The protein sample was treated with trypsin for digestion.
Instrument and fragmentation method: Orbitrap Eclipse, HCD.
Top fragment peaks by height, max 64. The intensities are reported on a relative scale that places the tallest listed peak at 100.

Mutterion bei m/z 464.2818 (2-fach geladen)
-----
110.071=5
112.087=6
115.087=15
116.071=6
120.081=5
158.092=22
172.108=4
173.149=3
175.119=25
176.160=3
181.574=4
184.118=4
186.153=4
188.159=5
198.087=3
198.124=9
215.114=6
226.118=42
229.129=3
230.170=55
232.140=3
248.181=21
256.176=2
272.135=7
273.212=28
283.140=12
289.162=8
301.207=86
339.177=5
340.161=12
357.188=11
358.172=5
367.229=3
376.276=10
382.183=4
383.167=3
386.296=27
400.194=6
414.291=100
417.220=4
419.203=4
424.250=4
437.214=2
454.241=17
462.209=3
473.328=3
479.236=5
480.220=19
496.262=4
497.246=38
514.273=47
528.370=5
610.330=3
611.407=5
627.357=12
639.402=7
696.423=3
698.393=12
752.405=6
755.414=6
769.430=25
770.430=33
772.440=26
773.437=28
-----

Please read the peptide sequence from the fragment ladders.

At charge 2+, a precursor m/z of 464.2818 gives a neutral mass of 926.549 Da.

Stepping through the y ions from the C-terminus, beginning from water plus a proton (19.018):
y1 175.119: +156.101 = R
y2 232.140: +57.021 = G
y3 289.162: +57.022 = G
y4 417.220: +128.058 = Q
y5 514.273: +97.053 = P
y6 627.357: +113.084 = L/I
From the last y ion to the whole peptide (MH+): 300.20 = A with the terminal +229.16

b ions, from the N-terminus, starting at a proton (1.007):
b1 301.207: +300.200 = A with the terminal +229.16
b2 414.291: +113.084 = L/I
b4 639.402: +225.111 = possibly P + Q
b5 696.423: +57.021 = G
End of the b ladder to MH+ - H2O: 213.12 = possibly G + R, or N + V

We match the spectrum to (+229.16)-AIPQGGR, calculated mass 926.550 Da. Caveat: nothing in these steps tells L from I.

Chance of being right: 99%
Explained peaks:
414.29 b2
301.21 b1
230.17 whole tag
514.27 y5
226.12 internal-PQ
497.25 y5-NH3
273.21 a1
386.30 a2
175.12 y1
158.09 y1-NH3
627.36 y6
283.14 internal-PQG
340.16 internal-PQGG
198.12 internal-PQ-CO
289.16 y3
272.14 y3-NH3
639.40 b4
400.19 y4-NH3
215.11 y2-NH3
112.09 imm R-NH3
611.41 a4
417.22 y4
232.14 y2
696.42 b5
610.33 y6-NH3